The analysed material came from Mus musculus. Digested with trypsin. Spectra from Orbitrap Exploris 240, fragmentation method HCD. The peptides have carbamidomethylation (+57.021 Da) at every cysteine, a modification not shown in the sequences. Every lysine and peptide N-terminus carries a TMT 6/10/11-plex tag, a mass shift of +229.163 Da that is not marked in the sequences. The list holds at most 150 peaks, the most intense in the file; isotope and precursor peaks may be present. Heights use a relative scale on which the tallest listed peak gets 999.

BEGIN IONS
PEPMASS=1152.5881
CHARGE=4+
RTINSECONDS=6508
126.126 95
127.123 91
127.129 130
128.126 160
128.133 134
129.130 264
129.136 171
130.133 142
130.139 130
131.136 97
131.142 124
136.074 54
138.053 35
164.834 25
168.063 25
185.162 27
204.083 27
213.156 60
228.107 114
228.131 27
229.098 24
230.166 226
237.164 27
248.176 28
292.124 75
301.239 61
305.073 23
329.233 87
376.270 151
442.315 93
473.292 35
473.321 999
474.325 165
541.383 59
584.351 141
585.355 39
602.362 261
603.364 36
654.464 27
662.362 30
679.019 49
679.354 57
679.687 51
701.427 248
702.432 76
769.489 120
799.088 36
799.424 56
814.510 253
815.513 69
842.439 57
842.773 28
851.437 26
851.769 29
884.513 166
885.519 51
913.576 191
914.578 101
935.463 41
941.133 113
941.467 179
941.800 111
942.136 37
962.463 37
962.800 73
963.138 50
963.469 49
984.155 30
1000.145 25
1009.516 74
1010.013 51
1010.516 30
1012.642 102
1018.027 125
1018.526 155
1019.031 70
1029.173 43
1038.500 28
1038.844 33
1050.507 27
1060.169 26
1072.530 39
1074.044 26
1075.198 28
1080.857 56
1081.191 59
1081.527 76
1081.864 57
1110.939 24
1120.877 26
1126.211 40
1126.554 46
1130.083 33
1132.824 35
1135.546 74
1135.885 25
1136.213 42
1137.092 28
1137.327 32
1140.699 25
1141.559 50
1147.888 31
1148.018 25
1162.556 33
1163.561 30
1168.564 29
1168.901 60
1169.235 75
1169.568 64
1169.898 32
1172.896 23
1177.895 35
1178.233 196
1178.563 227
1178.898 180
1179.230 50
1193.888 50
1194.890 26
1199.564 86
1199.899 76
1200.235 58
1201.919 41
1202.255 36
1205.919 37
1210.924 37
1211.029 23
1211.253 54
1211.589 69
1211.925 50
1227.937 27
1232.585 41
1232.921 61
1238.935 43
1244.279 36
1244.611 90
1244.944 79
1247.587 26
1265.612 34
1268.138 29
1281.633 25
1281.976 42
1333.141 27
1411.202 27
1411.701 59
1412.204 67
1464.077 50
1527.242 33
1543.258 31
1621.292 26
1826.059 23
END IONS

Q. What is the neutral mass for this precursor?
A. In daltons, 4606.323, from (m/z − 1.00728) × 4.

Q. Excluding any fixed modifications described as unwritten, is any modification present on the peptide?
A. Yes: oxidation on M20.

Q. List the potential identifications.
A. VLVLDDTNHERERLDQLFEM[Oxidation]ADQYQYQVVLVEPK
Conf.: secure

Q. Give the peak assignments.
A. reporter (126.126) | reporter (127.123) | reporter (127.129) | reporter (128.126) | reporter (128.133) | reporter (129.130) | reporter (129.136) | reporter (130.133) | reporter (130.139) | reporter (131.136) | reporter (131.142) | immonium Y (136.074) | internal LV-CO (185.162) | internal LV (213.156) | internal QV (228.131) | tag ion (230.166) | y2++ (237.164) | internal QY (292.124) | a1 (301.239) | b1 (329.233) | y1 (376.270) | b2 (442.315) | y2 (473.321) | y2 isotope (474.325) | b3 (541.383) | y3-H2O (584.351) | y3-H2O isotope (585.355) | y3 (602.362) | y3 isotope (603.364) | b4 (654.464) | b15+++ (679.019) | b15+++ isotope (679.354) | b15+++ 2nd isotope (679.687) | y4 (701.427) | y4 isotope (702.432) | b5 (769.489) | y5 (814.510) | y5 isotope (815.513) | b19+++ (851.437) | b19+++ isotope (851.769) | b6 (884.513) | b6 isotope (885.519) | y6 (913.576) | y6 isotope (914.578) | b22+++ (962.463) | b22+++ isotope (962.800) | b22+++ 2nd isotope (963.138) | b22+++ 3rd isotope (963.469) | b15-NH3++ (1009.516) | b15-NH3++ isotope (1010.013) | b15-NH3++ 2nd isotope (1010.516) | y7 (1012.642) | b15++ (1018.027) | b15++ isotope (1018.526) | b15++ 2nd isotope (1019.031) | b17-NH3++ (1130.083) | y8 (1140.699) | b19-NH3++ (1268.138)

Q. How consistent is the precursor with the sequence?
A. The expected m/z is 1152.6019, making the error -11.9 ppm.

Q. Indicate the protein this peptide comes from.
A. 2',3'-cyclic-nucleotide 3'-phosphodiesterase (Cnp, P16330), residues 117 to 150.

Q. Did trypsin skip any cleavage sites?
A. 2 missed, following R11 and R13.

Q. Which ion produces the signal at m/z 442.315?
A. The peak at m/z 442.315 belongs to b2, i.e. the first 2 residues (VL), charge 1+.